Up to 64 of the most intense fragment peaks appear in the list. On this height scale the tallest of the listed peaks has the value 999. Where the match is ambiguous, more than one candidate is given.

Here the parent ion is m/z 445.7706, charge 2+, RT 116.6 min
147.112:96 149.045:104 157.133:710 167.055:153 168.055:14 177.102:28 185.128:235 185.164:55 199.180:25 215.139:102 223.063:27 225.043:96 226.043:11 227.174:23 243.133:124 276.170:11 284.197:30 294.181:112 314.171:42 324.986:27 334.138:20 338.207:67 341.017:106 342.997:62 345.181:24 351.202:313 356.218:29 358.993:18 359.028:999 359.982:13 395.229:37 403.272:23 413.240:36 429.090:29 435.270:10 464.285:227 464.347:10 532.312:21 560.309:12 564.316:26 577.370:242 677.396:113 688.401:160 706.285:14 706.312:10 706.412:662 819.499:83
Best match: ALELLGFK
Confidence: very strong
Modified residues: none
Formula: C43H71N9O11
Calculated monoisotopic mass: 889.5273 Da
Share of listed intensity explained: 62%
Order taken from the database: none
Fragment ions:
ion	m/z
y1	147.11
a2	157.13
b2	185.13
internal LL-CO	199.18
internal LE-CO	215.14
internal LL	227.17
internal LE	243.13
y2-H2O	276.17
internal LLG	284.20
y2	294.18
b3	314.17
internal LEL-H2O	338.21
y3	351.20
internal LEL	356.22
internal ELLG	413.24
y4	464.29
y5	577.37
y6-H2O	688.40
y6	706.41
y7	819.50

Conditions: Digestion of the proteins employed trypsin. The peptide ions were fragmented by HCD; the mass spectrometer was Q Exactive.